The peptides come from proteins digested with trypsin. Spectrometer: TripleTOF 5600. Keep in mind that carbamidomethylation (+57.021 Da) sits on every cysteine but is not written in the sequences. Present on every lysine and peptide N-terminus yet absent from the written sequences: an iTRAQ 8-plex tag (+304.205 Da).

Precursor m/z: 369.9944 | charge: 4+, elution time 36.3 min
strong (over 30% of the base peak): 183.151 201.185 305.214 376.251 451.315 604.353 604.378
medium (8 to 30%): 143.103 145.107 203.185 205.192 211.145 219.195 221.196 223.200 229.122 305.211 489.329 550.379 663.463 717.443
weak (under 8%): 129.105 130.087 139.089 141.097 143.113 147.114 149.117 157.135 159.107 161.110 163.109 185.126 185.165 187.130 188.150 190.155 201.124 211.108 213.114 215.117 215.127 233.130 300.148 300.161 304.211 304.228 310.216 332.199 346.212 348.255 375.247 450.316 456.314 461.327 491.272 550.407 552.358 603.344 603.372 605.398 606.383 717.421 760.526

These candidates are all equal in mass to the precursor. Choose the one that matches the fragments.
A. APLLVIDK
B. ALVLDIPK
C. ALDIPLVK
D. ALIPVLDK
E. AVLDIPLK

Selected: C, ALDIPLVK. b and y ions with a match: 2 for A, 3 for B, 8 for C, 3 for D and 2 for E.

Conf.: 0.99
Interpreted peaks:
- cleaved tag, 305.211
- a1, 348.255
- b1, 376.251
- y1, 451.315
- a2, 461.327
- b2, 489.329
- y2, 550.379
- b3, 604.353
- y3, 663.463
- b4, 717.443
- y4, 760.526